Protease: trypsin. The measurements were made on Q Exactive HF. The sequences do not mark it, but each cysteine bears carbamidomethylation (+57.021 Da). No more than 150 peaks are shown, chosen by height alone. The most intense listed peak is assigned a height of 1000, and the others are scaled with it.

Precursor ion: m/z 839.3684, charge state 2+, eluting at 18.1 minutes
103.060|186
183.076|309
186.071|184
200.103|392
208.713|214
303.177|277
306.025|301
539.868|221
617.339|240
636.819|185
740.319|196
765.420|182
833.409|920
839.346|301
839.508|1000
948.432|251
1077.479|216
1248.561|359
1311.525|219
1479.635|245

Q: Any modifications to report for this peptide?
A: No, there is none to report.

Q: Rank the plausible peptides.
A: AQTEGNEDSEGKEQR
P(correct): 0.99

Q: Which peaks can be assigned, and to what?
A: 183.076 b2-NH3; 200.103 b2; 303.177 y2; 617.339 y5; 833.409 y7; 948.432 y8; 1077.479 y9